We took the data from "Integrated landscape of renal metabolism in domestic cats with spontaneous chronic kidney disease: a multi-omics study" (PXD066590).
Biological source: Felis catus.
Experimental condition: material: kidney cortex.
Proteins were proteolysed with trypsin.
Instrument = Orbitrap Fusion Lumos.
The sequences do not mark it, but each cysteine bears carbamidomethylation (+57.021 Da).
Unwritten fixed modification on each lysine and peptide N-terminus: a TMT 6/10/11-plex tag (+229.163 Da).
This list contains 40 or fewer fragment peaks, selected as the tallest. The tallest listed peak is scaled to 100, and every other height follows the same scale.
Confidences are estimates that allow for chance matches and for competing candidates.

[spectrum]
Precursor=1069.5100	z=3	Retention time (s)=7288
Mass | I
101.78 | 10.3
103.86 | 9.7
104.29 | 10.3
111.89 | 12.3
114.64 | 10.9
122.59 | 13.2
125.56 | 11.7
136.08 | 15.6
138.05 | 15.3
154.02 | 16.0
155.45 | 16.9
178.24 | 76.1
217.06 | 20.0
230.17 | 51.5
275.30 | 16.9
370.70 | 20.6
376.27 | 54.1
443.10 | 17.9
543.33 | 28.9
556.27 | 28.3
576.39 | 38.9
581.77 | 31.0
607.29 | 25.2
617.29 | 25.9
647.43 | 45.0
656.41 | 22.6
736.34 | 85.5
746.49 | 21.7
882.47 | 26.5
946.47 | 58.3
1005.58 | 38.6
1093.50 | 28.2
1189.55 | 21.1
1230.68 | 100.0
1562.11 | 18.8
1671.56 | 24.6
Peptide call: M(ox)TEEPLM(ox)CAYCVTEPGAGSDVASIK
Conf.: fairly confident, 90%
Modified residues: oxidation on M1 and oxidation on M7 | Elemental formula: C129[13C]8H222N30[15N]2O47S4 | Calculated monoisotopic mass: 3205.5057 Da | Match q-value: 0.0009 | Source protein: Medium-chain specific acyl-CoA dehydrogenase, mitochondrial (ALDH1A3, A0ABI7Y1A1) | Protein positions: 209-233 | Protein's organism: Felis catus | Residues whose order the peaks leave open: M1-E3, P5-L6, C8-E14, P15-A17, G18-D20, S23-I24
Labelled peaks: 376.27 y1, 576.39 y3, 647.43 y4, 746.49 y5, 1005.58 y8, 1230.68 y11, 607.29 b3, 736.34 b4, 946.47 b6, 1093.50 b7, 882.47 b6-64, 136.08 Y immonium, 230.17 whole tag